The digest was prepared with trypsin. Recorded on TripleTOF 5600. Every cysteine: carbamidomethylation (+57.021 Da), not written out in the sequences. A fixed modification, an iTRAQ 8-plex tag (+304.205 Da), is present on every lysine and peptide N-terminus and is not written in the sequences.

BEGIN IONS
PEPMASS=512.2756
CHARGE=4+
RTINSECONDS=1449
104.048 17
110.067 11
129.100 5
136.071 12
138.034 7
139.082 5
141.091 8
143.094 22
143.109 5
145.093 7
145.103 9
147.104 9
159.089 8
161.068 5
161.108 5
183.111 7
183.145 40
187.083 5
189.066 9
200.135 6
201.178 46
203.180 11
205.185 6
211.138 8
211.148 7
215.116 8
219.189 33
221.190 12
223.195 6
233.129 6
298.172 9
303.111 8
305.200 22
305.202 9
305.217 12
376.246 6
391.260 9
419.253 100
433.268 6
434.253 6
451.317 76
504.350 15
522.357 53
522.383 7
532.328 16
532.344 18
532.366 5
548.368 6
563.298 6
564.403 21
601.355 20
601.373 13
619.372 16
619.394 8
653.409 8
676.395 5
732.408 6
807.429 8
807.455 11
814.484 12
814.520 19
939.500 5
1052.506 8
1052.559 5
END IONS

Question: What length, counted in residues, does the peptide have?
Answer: Residue count: 13.

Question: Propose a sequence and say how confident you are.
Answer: NISMGMNLNNMAK
How sure: 99%

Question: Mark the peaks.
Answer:
internal GMN 303.111
a1 391.260
b1 419.253
y1 451.317
a2 504.350
y2 522.357
b2 532.344
b3-18 601.355
b3 619.372
b4-18 732.408
b5 807.429
b7 1052.506

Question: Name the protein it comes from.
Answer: DNA sliding clamp PCNA (Ahy_A06g026732, A0A445CLH1), residues 65 to 77.

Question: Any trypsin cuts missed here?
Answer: None.

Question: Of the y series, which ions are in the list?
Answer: y1 and y2.